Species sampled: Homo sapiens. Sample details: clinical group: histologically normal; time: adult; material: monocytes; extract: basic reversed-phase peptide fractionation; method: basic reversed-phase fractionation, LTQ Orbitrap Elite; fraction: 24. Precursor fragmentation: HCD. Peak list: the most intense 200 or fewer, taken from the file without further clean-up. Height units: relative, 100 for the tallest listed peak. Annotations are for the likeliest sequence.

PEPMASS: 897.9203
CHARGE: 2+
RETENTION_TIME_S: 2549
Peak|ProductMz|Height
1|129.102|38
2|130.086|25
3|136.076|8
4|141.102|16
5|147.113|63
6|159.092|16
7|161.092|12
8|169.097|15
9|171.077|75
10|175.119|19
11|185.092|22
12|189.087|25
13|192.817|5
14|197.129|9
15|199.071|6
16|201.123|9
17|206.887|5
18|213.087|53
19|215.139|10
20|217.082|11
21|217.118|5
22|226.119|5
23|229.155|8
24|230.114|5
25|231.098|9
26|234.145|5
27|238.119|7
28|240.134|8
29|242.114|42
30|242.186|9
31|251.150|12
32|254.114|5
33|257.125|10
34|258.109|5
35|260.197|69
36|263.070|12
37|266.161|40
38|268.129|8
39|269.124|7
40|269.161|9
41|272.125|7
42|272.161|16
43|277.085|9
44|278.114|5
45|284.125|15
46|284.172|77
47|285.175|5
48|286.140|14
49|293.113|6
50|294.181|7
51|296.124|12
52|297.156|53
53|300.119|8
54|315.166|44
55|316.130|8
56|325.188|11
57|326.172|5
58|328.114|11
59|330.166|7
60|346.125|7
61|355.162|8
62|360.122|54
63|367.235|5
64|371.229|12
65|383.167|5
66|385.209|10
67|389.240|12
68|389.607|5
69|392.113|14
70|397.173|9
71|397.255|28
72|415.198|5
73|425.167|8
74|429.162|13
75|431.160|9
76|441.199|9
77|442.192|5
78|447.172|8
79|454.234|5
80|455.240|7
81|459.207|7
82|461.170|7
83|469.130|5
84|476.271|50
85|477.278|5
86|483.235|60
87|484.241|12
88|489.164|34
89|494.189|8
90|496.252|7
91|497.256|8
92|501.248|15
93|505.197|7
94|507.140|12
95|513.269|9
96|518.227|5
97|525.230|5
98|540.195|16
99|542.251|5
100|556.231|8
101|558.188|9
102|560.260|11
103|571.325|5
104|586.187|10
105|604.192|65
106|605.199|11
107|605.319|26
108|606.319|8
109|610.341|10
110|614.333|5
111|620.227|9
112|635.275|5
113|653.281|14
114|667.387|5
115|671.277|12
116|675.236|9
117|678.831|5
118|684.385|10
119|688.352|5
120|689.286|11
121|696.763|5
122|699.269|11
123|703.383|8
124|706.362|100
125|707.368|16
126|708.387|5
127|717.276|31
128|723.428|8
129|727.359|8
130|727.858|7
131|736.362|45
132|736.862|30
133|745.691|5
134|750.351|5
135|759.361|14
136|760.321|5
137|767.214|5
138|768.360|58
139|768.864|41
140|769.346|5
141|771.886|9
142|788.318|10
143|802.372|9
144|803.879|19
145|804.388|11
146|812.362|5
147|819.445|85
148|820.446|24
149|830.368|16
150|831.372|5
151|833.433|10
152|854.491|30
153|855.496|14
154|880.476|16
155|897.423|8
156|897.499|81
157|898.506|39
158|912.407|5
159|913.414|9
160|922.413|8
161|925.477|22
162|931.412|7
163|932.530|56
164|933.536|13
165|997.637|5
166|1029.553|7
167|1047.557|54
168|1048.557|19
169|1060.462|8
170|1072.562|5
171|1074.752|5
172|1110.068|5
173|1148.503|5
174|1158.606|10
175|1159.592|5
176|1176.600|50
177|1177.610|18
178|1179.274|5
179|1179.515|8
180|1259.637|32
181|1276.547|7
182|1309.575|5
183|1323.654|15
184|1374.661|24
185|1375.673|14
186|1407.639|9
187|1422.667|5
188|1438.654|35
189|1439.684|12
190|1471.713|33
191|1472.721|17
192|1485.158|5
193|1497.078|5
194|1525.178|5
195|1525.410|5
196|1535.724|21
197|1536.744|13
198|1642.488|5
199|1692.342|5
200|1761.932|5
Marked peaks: 706.362 = y6 | 819.445 = y7 | 171.077 = b2-H2O | 260.197 = y2 | 604.192 = int. PDM(ox)ED | 147.113 = y1 | 768.360 = y13^2+ | 932.530 = y8 | 360.122 = int. PDM(ox) | 1047.557 = y9 | 1176.600 = y10 | 476.271 = y4 | 736.362 = y13-CH4SO^2+ | 242.114 = b3-H2O | 768.864 = y13^2+ 13C | 129.102 = y1-H2O | 1438.654 = y12 | 489.164 = int. PDM(ox)E | 1471.713 = y13-CH4SO | 1259.637 = y11-CH4SO | 717.276 = int. PDM(ox)EDI | 736.862 = y13-CH4SO^2+ 13C | 605.319 = y5 | 189.087 = b2 | 130.086 = y1-NH3 | 820.446 = y7 13C | 1374.661 = y12-CH4SO | 1535.724 = y13 | 1048.557 = y9 13C | 803.879 = y14^2+ | 1177.610 = y10 13C | 1472.721 = y13-CH4SO 13C | 707.368 = y6 13C | 284.125 = int. APD | 1375.673 = y12-CH4SO 13C | 759.361 = y13-H2O^2+ | 392.113 = int. DM(ox)E | 933.536 = y8 13C | 371.229 = y3-H2O | 507.140 = int. DM(ox)ED | 389.240 = y3 | 161.092 = a2 | 328.114 = int. ESE-H2O | 605.199 = int. PDM(ox)ED 13C | 804.388 = y14^2+ 13C | 242.186 = y2-H2O | 431.160 = int. APDM(ox) | 447.172 = int. TESE | 606.319 = y5 13C | 1029.553 = y9-H2O | 330.166 = int. SEI | 346.125 = int. ESE | 459.207 = int. ESEI | 505.197 = int. M(ox)EDI | 688.352 = y6-H2O | 477.278 = y4 13C
Proposed peptide: TSAPDM(ox)EDILTESEIK (99%)
Chemical formula: C74H123N17O32S; Calculated mass: 1793.8241 Da; Mass error: +1.1 ppm; Share of listed intensity explained: 50%; Backbone bonds with an ion: 13 of 15; Taxon: Homo sapiens; Neutral mass: 1793.826 Da; Order taken from the database: T1-S2, D5-M6